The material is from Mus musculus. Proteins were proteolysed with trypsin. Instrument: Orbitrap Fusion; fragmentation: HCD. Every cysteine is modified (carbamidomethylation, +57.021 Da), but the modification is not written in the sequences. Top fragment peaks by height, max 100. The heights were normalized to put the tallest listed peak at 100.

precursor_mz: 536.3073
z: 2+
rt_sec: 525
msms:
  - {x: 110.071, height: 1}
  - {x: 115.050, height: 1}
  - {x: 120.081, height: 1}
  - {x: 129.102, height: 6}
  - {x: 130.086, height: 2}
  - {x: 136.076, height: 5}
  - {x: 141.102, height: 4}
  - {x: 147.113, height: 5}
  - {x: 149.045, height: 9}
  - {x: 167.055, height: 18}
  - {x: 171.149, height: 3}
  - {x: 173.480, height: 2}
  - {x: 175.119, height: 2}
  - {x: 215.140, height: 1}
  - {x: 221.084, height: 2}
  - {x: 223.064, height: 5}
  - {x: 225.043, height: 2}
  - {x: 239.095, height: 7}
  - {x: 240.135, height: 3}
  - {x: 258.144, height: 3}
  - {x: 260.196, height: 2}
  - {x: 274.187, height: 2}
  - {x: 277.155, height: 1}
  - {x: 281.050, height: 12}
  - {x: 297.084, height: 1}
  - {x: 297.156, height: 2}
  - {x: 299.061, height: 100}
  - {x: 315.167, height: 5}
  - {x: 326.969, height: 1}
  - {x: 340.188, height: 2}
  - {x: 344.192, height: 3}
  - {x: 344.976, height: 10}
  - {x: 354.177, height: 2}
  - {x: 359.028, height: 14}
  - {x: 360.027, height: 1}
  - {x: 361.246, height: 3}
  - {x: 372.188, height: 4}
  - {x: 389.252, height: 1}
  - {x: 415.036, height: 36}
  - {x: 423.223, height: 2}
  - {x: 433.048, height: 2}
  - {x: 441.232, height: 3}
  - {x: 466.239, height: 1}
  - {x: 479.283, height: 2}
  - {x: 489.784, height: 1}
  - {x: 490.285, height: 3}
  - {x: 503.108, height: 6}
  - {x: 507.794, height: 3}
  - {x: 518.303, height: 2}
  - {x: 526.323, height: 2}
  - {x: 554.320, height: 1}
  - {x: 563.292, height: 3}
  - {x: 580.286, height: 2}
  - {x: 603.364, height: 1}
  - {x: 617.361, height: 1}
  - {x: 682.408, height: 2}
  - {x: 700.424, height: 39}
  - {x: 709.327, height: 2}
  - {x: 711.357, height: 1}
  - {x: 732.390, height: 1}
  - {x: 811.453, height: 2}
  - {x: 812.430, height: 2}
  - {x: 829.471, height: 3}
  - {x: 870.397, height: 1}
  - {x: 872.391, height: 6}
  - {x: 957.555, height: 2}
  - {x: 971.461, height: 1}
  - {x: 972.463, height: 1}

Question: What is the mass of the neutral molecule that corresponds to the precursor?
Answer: 1070.600 Da, where the mass equals 2 times (m/z − 1.00728).

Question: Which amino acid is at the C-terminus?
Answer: Lysine (K)

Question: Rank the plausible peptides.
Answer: K(gg)EPLETLK [secure]

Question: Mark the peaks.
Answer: 129.102 y1-H2O; 130.086 y1-NH3; 147.113 y1; 260.196 y2; 344.192 a2; 354.177 b2-H2O; 361.246 y3; 372.188 b2; 490.285 y4; 603.364 y5; 682.408 y6-H2O; 700.424 y6; 711.357 b5; 811.453 y7-H2O; 812.430 b6; 829.471 y7

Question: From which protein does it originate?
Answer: Mitochondrial amidoxime-reducing component 1 (Mtarc1, Q9CW42), residues 291 to 298; the same sequence is also encoded elsewhere (other genes: 1).

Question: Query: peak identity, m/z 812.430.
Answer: The peak at m/z 812.430 comes from b6, that is, the first 6 residues (KEPLET), charge 1+.

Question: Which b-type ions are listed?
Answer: b2, b5 and b6.

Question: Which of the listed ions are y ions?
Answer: y1, y2, y3, y4, y5, y6 and y7.